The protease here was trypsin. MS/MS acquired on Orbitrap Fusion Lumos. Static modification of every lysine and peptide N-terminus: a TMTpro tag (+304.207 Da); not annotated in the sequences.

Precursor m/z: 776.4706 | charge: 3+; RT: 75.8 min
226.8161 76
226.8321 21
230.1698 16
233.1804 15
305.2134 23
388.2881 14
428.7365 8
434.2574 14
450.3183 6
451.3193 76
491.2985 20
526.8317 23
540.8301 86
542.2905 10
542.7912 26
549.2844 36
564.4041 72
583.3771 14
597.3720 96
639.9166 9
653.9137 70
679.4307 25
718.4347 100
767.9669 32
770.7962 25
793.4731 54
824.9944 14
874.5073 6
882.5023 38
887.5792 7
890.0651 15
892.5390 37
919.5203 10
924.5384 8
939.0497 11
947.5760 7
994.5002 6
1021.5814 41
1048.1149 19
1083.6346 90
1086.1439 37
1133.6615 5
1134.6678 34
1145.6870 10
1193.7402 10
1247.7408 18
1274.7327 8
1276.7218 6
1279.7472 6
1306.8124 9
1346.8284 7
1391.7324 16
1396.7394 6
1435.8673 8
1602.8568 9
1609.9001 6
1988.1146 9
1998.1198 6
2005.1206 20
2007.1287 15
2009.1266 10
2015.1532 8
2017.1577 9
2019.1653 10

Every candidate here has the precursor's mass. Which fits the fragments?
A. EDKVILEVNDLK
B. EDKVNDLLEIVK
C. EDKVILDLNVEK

It's A: EDKVILEVNDLK. b and y ion matches: 25 for A, 10 for B and 20 for C.

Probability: 0.99
Peak identities:
305.2134,cleaved tag
434.2574,b1
451.3193,y1
491.2985,b3++
540.8301,b4++
549.2844,b2
564.4041,y2
597.3720,b5++
653.9137,b6++
679.4307,y3
718.4347,b7++
767.9669,b8++
770.7962,prec-NH3+++
793.4731,y4
824.9944,b9++
882.5023,b10++
890.0651,y10++
892.5390,y5
939.0497,b11++
947.5760,y11++
1021.5814,y6
1134.6678,y7
1193.7402,b5
1247.7408,y8
1306.8124,b6
1346.8284,y9
1435.8673,b7